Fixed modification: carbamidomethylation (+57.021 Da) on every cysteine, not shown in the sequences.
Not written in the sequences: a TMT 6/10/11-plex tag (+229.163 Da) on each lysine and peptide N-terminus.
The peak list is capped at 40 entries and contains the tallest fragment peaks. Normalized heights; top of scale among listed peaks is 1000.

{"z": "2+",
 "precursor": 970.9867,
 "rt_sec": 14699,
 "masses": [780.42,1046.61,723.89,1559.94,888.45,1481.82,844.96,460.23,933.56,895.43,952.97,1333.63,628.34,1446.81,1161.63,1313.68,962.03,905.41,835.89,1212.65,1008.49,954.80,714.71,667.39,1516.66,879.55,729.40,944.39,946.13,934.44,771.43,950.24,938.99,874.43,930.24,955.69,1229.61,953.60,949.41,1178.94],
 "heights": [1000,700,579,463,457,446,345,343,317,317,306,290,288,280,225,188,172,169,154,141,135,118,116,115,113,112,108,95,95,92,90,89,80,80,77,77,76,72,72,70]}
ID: TEPATGFIDGDLIESF [0.99]
Modifications: only the fixed ones
Chemical formula: C85[13C]4H134N17[15N]O30
Monoisotopic mass: 1939.9618 Da
Precursor error: -1.5 ppm
Bond coverage: 9 of 15
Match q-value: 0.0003
From protein: DNA damage-binding protein 1 (Ddb1, Q9ESW0)
Taxon: Rattus norvegicus
Residues the ladder does not order: T1-E2, P3-A4, G6-F7, G10-D11, E14-F16
Explained peaks: 780.42 (y7); 895.43 (y8); 1008.49 (y9); 1212.65 (y11); 1313.68 (y12); 1481.82 (y14); 460.23 (b2); 628.34 (b4); 729.40 (b5); 933.56 (b7); 1046.61 (b8); 1161.63 (b9); 1333.63 (b11); 1446.81 (b12); 1559.94 (b13); 962.03 (precursor-18^2+); 934.44 (b7 isotope)

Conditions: Source species: Rattus norvegicus. The sample: strain: Han Wistar (RjHan:WI); time: 12 weeks on diet; diet: CDAA and CSAA animals mixed in one TMT plex. Protein cleavage by trypsin. The fragmentation method was CID, and the measurements were made on Orbitrap Fusion Lumos. MS2 resolution: low (0.5 m/z tolerance).